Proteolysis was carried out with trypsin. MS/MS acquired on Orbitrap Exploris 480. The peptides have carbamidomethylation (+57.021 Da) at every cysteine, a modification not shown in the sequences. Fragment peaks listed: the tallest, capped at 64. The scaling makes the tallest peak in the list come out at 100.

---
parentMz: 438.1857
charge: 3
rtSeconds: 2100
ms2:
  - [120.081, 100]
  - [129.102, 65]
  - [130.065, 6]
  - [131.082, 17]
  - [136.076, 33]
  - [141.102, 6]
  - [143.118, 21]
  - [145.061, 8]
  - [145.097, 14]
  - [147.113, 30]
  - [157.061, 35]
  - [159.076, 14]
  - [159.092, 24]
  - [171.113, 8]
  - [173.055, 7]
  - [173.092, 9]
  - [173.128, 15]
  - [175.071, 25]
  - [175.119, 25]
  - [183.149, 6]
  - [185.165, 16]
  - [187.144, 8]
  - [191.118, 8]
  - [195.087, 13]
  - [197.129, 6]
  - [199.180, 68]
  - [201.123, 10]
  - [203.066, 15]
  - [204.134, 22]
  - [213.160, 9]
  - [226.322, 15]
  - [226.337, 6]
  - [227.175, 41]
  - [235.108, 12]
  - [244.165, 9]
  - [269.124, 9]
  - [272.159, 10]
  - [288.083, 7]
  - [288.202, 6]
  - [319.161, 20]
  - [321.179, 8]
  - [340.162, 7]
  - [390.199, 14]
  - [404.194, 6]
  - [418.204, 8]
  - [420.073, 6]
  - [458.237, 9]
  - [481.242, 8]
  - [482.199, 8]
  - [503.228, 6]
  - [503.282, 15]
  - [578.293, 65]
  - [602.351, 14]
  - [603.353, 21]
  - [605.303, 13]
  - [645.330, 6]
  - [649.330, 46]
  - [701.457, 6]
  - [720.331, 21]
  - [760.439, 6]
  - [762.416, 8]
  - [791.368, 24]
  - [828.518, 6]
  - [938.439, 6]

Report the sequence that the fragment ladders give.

Converting the precursor at m/z 438.1857 (3+) to neutral mass gives 1311.535 Da.

From the C-terminus, the y series, with water plus one proton (19.018) as its origin:
y1 147.113: +128.095 = K
y3 321.179: +174.066 = perhaps S + S
y4 458.237: +137.058 = H
y5 605.303: +147.066 = F
y6 720.331: +115.028 = D
y7 791.368: +71.037 = A
y8 938.439: +147.071 = F
Spacing between the final y ion and MH+: 374.10 = a gap, not read here

Sequence with mass gaps: [gap 374.10]FADFH[gap 174.066]K.

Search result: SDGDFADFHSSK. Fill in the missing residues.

- SDGD: calculated 374.107, observed 374.10
- SS: calculated 174.064, observed 174.066
Its calculated mass is 1311.537 Da, and the precursor gives 1311.535.

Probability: 0.99
Fragment matches:
y1 +K 147.11
y3 +SS 321.18
y4 +H 458.24
y5 +F 605.30
y6 +D 720.33
y7 +A 791.37
y8 +F 938.44
b2 +SD 203.07
y1-H2O 129.10
a2 175.07
internal-DGD 288.08
immonium F 120.08
Probably mixed in: LLAPGNYK [z=2] - b2 227.18, y4 481.24, y5 578.29, y6 649.33, y7 762.42